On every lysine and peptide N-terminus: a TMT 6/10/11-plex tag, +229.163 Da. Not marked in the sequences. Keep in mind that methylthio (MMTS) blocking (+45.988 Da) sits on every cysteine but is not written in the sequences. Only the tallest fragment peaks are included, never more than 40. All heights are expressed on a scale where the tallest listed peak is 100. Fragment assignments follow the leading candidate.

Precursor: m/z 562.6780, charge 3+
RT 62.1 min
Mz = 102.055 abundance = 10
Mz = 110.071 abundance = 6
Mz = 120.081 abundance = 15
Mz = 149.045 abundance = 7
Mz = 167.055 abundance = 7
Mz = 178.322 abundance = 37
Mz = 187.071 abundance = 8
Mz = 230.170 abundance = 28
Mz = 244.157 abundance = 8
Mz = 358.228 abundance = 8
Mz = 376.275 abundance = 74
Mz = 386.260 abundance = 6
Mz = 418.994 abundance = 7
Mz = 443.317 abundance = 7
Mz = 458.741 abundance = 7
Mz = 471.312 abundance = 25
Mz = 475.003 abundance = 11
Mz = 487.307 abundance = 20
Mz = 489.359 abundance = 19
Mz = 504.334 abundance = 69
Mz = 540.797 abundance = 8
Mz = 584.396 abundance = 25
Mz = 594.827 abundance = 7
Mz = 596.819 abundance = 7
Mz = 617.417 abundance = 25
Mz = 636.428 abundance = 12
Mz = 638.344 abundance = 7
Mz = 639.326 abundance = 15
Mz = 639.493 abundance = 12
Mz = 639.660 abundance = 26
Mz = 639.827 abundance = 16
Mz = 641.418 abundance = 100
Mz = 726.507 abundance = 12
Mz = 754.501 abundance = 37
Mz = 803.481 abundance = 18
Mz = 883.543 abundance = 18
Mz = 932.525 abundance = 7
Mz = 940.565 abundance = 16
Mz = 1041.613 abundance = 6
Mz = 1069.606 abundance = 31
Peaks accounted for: 102.055: Imm-E, 187.071: internal Q(+0.98)G, 230.170: intact tag, 244.157: y(2)-NH3 2+, 358.228: b(2), 376.275: y(1), 443.317: a(3), 471.312: b(3), 487.307: y(2)-NH3, 504.334: y(2), 584.396: b(4), 617.417: y(3), 641.418: b(5), 726.507: a(6), 754.501: b(6), 803.481: y(5), 883.543: b(7), 932.525: y(6), 940.565: b(8), 1041.613: a(9), 1069.606: b(9)
Match: GAILGIQ(+0.98)GEIQK
Probability correct: 99%
Modified residues: deamidation on Q7; Explained intensity: 71%; Bond coverage: 10 of 11; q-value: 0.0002; From protein: Alpha-actinin-3 (Actn3, O88990); Organism: Mus musculus; Observed mass: 1685.012 Da; Residues the ladder does not order: G1-A2

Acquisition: Sample from Mus musculus. Recorded for this sample: strain: C57BL/6J; material: quadriceps muscle; extract: TiO2 phosphopeptide enrichment (acetyl-lysine flow-through); sex: female; mixed groups: young, aged, aged + Corylin, pooled reference. The peptides come from proteins digested with trypsin. The experiment used Orbitrap Fusion Lumos as its mass spectrometer.